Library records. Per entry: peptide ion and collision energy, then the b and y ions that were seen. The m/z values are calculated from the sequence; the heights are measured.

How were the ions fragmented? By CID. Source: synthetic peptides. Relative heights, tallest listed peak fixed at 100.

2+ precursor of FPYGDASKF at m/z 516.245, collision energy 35
* 166.086	8 y1
* 245.128	10 b2
* 294.181	3 y2
* 381.213	3 y3
* 394.185	12 y7++
* 408.192	7 b3
* 433.706	11 b8++
* 442.711	100 y8++
* 452.250	11 y4
* 465.213	2 b4
* 567.277	5 y5
* 580.240	11 b5
* 624.299	19 y6
* 651.277	4 b6
* 738.309	12 b7
* 787.362	38 y7
* 866.404	16 b8
* 884.415	9 y8

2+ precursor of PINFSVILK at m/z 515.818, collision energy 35
* 211.144	17 b2
* 260.197	4 y2
* 325.187	10 b3
* 373.281	4 y3
* 472.349	7 y4
* 559.381	12 y5
* 658.356	6 b6
* 706.450	17 y6
* 771.440	4 b7
* 820.493	100 y7
* 884.524	2 b8
* 933.577	10 y8

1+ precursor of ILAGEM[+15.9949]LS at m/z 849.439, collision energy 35
* 366.169	8 y3
* 484.277	6 b5
* 495.212	2 y4
* 552.233	8 y5
* 623.271	48 y6
* 631.312	42 b6
* 736.355	4 y7
* 744.396	100 b7

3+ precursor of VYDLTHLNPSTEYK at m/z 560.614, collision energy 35
* 263.139	5 b2
* 310.176	3 y2
* 362.679	2 y6++
* 378.166	3 b3
* 421.724	1 b7++
* 478.745	4 b8++
* 491.250	1 b4
* 540.266	1 y4
* 544.772	2 y9++
* 595.296	10 y10++
* 651.838	8 y11++
* 685.833	2 b12++
* 709.352	100 y12++
* 724.351	6 y6
* 790.883	27 y13++
* 956.484	2 b8

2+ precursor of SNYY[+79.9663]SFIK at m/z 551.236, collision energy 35
* 202.082	26 b2
* 260.197	3 y2
* 365.146	12 b3
* 369.167	2 y5++
* 407.265	5 y3
* 450.699	22 y6++
* 494.297	22 y4
* 507.720	10 y7++
* 608.175	5 b4
* 695.207	1 b5
* 737.327	61 y5
* 842.276	2 b6
* 900.390	100 y6
* 955.360	10 b7

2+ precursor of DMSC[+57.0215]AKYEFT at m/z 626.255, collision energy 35
* 247.075	12 b2
* 267.134	27 y2
* 334.107	8 b3
* 428.670	12 b7++
* 493.191	8 b8++
* 494.137	19 b4
* 503.221	31 y8++
* 559.240	19 y4
* 565.174	19 b5
* 566.726	100 b9++
* 568.741	15 y9++
* 687.335	27 y5
* 693.269	15 b6
* 758.372	23 y6
* 856.333	12 b7
* 918.403	15 y7
* 985.375	96 b8
* 1005.435	46 y8
* 1132.444	58 b9

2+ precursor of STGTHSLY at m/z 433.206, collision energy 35
* 182.081	65 y1
* 189.087	25 b2
* 286.127	1 b6++
* 295.165	3 y2
* 339.166	5 y6++
* 342.669	5 b7++
* 382.197	2 y3
* 389.690	7 y7++
* 484.215	3 b5
* 519.256	2 y4
* 571.247	3 b6
* 620.304	3 y5
* 677.325	82 y6
* 684.331	100 b7
* 778.373	1 y7